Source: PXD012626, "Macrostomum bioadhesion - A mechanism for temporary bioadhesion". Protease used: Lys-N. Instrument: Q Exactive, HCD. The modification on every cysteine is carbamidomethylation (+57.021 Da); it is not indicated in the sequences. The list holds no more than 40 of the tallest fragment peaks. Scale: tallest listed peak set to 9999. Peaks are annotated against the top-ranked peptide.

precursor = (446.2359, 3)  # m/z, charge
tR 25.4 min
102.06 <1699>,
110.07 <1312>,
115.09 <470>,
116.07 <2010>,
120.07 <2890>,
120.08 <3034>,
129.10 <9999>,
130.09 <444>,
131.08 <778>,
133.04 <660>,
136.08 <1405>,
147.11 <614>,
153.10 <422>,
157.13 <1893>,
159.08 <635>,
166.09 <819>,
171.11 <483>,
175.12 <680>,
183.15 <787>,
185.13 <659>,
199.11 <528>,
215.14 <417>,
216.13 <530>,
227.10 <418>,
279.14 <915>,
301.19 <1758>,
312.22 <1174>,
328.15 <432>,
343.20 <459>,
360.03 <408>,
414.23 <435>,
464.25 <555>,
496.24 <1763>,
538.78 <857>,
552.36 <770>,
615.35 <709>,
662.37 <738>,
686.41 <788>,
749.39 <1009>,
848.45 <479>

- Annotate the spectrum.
  y1-H2O at 102.06 | y1 at 120.07 | immonium C(cam) at 133.04 | b4-NH3 2+ at 199.11 | y2-H2O at 215.14 | b3 at 343.20 | b4 at 414.23 | b9 2+ at 496.24 | y5 at 662.37 | y6 at 749.39

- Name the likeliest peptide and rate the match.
  KVDASSSCRLLT
Certainty: secure

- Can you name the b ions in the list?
  b3, b4 and b9.

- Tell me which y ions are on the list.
  y1, y5 and y6.

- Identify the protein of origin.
  Peroxiredoxin-5 (BOX15_Mlig027529g2, A0A267ENN1), residues 150 to 161 (not unique: other genes encoding it, 6).

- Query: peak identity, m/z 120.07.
  The identity of the m/z 120.07 peak is y1: the last residue (T), charge 1+.